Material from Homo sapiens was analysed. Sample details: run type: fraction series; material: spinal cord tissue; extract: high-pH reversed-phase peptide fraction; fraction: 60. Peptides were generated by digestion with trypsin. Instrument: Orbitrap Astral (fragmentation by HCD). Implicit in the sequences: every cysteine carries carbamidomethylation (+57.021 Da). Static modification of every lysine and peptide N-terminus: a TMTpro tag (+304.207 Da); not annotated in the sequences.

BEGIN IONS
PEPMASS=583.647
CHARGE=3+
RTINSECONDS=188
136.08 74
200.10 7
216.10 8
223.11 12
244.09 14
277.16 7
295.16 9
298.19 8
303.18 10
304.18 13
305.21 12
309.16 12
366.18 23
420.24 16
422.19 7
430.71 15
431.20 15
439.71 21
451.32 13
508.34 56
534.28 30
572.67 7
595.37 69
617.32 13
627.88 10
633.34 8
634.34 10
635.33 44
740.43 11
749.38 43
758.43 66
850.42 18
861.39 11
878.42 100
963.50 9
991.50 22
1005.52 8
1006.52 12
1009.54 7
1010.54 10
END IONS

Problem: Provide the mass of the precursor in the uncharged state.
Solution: It is 1747.919 Da, since (m/z − 1.00728) × 3 gives that value.

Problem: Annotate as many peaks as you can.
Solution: 451.32 [y(1) +K]; 508.34 [y(2) +G]; 595.37 [y(3) +S]; 298.19 [y(3)^2]; 758.43 [y(4) +Y]; 420.24 [b(1) +D]; 534.28 [b(2) +N]; 635.33 [b(3) +T]; 749.38 [b(4) +N]; 878.42 [b(5) +E]; 991.50 [b(6) +I]; 617.32 [b(3)-18]; 861.39 [b(5)-17]; 850.42 [a(5)]; 963.50 [a(6)]; 216.10 [internal-NT]; 244.09 [internal-NE]; 277.16 [internal-IY]; 136.08 [imm. Y]; 305.21 [cleaved tag]

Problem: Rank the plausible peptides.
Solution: DNTNEIYSGK
How sure: 0.99

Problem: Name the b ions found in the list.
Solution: b1, b2, b3, b4, b5 and b6.

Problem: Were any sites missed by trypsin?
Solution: No missed sites.

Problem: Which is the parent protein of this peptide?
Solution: Integrin beta-1 (ITGB1, P05556), residues 542 to 551.

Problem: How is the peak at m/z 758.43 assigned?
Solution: The ion at m/z 758.43 is y(4), corresponding to the last 4 residues (YSGK), charge 1+.